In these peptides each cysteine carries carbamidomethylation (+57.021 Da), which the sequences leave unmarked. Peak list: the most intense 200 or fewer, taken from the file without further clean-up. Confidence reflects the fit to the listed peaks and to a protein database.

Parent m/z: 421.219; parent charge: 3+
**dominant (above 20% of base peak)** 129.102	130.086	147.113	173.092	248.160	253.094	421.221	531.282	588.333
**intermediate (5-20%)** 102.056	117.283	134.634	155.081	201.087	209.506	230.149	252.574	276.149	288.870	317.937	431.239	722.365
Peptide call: AEAEAREKETK, probability 0.90
Elemental formula: C51H88N16O21 | Intensity explained: 58% | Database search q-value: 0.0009 | Precursor neutral mass: 1260.635 Da | Stretches of unproven order: A1-E2, A3-E4, A5-E9
Peak annotations: 102.056 [Imm-E], 129.102 [y1-H2O], 130.086 [y1-NH3], 147.113 [y1], 173.092 [a2], 201.087 [b2], 230.149 [y2-H2O], 248.160 [y2], 431.239 [y7++], 531.282 [y9++]

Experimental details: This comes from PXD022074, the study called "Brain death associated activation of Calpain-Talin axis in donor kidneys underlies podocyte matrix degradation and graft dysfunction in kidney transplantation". Origin (species): Homo sapiens. Conditions of this sample: run type: fraction series; material: kidney cortex biopsy, pooled; fraction: gel slice 06. Digest: trypsin. The instrument in this experiment was Q Exactive HF.